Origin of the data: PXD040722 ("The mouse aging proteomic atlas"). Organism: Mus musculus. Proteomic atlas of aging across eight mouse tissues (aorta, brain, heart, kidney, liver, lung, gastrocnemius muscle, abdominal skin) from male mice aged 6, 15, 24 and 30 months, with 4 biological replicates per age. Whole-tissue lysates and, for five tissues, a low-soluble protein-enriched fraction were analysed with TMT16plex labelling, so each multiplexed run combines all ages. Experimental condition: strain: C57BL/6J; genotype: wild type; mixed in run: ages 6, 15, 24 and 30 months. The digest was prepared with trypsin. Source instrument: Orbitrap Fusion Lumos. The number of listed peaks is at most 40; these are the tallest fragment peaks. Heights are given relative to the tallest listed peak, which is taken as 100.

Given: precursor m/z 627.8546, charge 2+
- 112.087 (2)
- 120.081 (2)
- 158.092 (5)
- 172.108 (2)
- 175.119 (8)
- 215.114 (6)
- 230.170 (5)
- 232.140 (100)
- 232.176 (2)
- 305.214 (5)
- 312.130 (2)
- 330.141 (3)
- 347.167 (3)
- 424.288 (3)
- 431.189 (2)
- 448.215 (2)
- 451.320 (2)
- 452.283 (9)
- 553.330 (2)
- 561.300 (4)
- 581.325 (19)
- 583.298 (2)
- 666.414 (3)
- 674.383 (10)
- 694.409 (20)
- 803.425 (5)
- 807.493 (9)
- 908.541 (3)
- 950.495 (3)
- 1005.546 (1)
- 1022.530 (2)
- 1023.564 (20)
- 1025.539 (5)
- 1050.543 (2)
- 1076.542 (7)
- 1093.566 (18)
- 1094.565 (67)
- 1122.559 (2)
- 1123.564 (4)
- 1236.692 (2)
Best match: (+304.21)-FEILTDGR (0.99)
Mods: a TMTpro tag on the N-terminus
Formula: C50[13C]7H92N12[15N]2O17
Theoretical neutral mass: 1253.6940 Da
Error: +0.5 ppm
Share of listed intensity explained: 66%
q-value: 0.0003
Source protein: Titin (Ttn, A2ASS6)
Precursor neutral mass: 1253.695 Da
Fragment assignments: 112.087 = immonium R-NH3 | 120.081 = immonium F | 158.092 = y1-NH3 | 175.119 = y1 | 215.114 = y2-NH3 | 232.140 = y2 | 305.214 = tag ion | 330.141 = y3-NH3 | 347.167 = y3 | 424.288 = a1 | 431.189 = y4-NH3 | 448.215 = y4 | 452.283 = b1 | 553.330 = a2 | 561.300 = y5 | 581.325 = b2 | 666.414 = a3 | 674.383 = y6 | 694.409 = b3 | 803.425 = y7 | 807.493 = b4 | 908.541 = b5 | 1023.564 = b6